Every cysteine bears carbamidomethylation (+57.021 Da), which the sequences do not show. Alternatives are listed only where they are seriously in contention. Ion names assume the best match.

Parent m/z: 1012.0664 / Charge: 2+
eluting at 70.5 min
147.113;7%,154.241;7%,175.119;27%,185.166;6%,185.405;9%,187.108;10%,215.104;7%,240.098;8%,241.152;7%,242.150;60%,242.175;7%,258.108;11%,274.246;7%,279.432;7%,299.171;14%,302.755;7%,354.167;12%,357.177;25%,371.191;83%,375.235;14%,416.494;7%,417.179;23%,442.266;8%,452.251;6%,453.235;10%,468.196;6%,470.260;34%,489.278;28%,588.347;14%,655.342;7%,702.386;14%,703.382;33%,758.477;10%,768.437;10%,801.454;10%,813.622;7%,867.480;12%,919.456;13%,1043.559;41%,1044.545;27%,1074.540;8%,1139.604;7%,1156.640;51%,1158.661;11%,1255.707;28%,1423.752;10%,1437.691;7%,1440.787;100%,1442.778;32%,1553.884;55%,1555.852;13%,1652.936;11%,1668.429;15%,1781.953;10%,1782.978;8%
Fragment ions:
* 175.12 = y1
* 375.24 = y3
* 489.28 = y4
* 588.35 = y5
* 702.39 = y6
* 801.45 = y7
* 1043.56 = y9
* 1156.64 = y10
* 1255.71 = y11
* 1440.79 = y13
* 1553.88 = y14
* 1652.94 = y15
* 242.15 = b2
* 371.19 = b3
* 470.26 = b4
* 867.48 = b8
* 1139.60 = y10-NH3
* 1423.75 = y13-NH3
* 354.17 = b3-NH3
* 452.25 = b4-H2O
* 453.24 = b4-NH3
* 442.27 = a4
* 240.10 = internal-QE-H2O
* 258.11 = internal-QE
* 299.17 = internal-IGQ
* 357.18 = internal-QEV
Proposed peptide: IQEVIGQVLNQVNVNSLR
Assignment confidence: 0.99
Close rivals: none close
Molecular formula: C87H151N27O28 | Monoisotopic mass: 2022.1222 Da | Cleavages seen: 13 of 17 | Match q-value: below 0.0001 | Species: Drosophila melanogaster | Observed mass: 2022.118 Da

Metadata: The sample material stems from Drosophila melanogaster. The sample: material: flight muscle. The digestion used trypsin. These are HCD spectra acquired on Q Exactive HF.